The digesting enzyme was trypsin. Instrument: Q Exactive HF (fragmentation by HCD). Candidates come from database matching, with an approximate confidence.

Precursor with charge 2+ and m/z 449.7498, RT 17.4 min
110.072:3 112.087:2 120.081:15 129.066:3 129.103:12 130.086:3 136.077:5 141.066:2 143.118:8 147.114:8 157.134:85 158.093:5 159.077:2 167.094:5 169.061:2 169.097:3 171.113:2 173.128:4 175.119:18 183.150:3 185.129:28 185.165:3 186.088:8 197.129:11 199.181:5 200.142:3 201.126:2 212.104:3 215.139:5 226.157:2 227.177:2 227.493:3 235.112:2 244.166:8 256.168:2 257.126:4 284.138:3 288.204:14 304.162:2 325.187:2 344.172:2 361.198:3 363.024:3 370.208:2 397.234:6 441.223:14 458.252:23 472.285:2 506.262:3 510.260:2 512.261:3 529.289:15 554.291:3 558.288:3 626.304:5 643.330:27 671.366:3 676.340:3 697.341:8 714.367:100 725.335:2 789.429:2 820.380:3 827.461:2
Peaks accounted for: 175.12 y1, 361.20 y2, 458.25 y3, 529.29 y4, 643.33 y5, 714.37 y6, 827.46 y7, 185.13 b2, 256.17 b3, 370.21 b4, 158.09 y1-NH3, 344.17 y2-NH3, 441.22 y3-NH3, 512.26 y4-NH3, 626.30 y5-NH3, 697.34 y6-NH3, 157.13 a2, 169.10 internal AP, 186.09 internal AN, 257.13 internal ANA, 284.14 internal PW, 112.09 imm(R-NH3)
Call: AIANAPWR, 99%
Elemental formula: C41H63N13O10
Precursor mass error: +3.3 ppm
Explained intensity: 67%
Cleavages seen: 7 of 7
Observed mass: 897.485 Da
Stretches of unproven order: none